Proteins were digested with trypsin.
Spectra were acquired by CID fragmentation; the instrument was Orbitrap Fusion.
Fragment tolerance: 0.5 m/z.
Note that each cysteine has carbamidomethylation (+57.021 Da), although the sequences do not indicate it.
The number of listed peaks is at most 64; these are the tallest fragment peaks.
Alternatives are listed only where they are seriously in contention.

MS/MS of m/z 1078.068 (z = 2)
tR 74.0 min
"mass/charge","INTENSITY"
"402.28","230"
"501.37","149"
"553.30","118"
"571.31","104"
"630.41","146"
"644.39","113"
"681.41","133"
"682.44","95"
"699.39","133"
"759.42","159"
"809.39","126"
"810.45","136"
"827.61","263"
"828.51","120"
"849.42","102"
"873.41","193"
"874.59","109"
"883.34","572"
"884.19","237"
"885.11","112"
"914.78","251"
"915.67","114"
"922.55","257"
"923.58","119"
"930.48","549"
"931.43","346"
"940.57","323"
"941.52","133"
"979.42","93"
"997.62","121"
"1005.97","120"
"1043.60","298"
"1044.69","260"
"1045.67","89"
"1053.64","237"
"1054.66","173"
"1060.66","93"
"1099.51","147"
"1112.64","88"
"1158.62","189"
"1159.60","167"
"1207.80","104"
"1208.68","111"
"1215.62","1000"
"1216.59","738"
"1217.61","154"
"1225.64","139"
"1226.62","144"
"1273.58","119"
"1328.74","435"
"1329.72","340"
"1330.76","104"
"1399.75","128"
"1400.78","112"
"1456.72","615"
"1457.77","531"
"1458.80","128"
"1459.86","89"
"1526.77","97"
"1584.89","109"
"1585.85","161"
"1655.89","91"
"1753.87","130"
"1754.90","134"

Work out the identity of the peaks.
y3 +QVR	402.28
y4 +V	501.37
y5 +E	630.41
y6 +E	759.42
y7 +N	873.41
y8 +G	930.48
y9 +L	1043.60
y10 +D	1158.62
y11 +G	1215.62
y12 +L	1328.74
y13 +A	1399.75
y14 +G	1456.72
y15 +Q	1584.89
y16++ +L	849.42
y19++ +LEA	1005.97
b6	571.31
b7 +Q	699.39
b10 +GAL	940.57
b11 +G	997.62
b12 +D	1112.64
b13 +L	1225.64
b18	1753.87
b6-H2O	553.30
b7-H2O	681.41
b9-H2O	809.39
b9-NH3	810.45
b10-H2O	922.55
b13-NH3	1208.68
y7 isotope	874.59
b10-H2O isotope	923.58
y8 isotope	931.43
b10 isotope	941.52
y10 isotope	1159.60
y11 isotope	1216.59
y12 isotope	1329.72
y13 isotope	1400.78
y14 isotope	1457.77
b18 isotope	1754.90

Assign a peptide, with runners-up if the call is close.
GSLEALQGALGDLGNEEVQVR
Conf.: almost certain
Runners-up: none found

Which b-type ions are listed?
b6, b7, b10, b11, b12, b13 and b18.

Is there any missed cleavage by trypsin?
No, none.

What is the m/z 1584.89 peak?
The ion y15 gives the peak at m/z 1584.89; it corresponds to the last 15 residues (QGALGDLGNEEVQVR), charge 1+.